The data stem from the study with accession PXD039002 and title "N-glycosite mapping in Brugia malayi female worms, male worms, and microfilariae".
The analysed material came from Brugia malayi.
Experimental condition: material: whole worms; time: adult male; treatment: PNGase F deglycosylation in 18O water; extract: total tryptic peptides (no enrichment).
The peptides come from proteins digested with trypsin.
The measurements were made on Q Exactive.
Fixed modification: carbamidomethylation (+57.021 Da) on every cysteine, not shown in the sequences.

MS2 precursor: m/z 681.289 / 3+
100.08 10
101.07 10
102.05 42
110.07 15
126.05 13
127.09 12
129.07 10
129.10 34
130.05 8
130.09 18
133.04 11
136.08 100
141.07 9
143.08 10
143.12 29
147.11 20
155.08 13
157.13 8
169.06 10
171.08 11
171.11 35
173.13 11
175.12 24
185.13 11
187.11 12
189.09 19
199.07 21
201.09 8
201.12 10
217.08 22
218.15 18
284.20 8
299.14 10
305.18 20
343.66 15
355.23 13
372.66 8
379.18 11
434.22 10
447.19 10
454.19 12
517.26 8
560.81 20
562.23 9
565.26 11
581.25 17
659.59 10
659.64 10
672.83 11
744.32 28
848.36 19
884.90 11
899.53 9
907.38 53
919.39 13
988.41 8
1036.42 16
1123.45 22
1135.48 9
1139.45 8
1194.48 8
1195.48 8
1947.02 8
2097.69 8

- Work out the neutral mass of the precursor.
  With 1.00728 as the proton mass, (m/z − 1.00728) × 3 = 2040.845 Da.

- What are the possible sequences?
  VAIAM(+15.99)DCAASEYYM(+15.99)ESAK, probability 99%

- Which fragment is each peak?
  136.08 (Y immonium), 907.38 (y7), 102.05 (E immonium), 171.11 (b2), 129.10 (y1-H2O), 143.12 (a2), 744.32 (y6), 1123.45 (y9), 217.08 (internal SE), 199.07 (internal SE-H2O), 305.18 (y3), 147.11 (y1), 848.36 (b8), 189.09 (internal SE-CO), 218.15 (y2), 130.09 (y1-NH3), 581.25 (y5), 1036.42 (y8), 355.23 (b4), 919.39 (b9), 454.19 (y7^2), 185.13 (internal AI), 133.04 (C(cam) immonium), 201.12 (y2-NH3), 434.22 (y4), 447.19 (internal IAM(+15.99)D), 143.08 (internal AA), 1135.48 (b11), 562.23 (y9^2), 372.66 (y6^2), 284.20 (b3), 1195.48 (y10+i), 1194.48 (y10), 157.13 (internal AI-CO), 517.26 (y5-CH4SO), 988.41 (b10-H2O)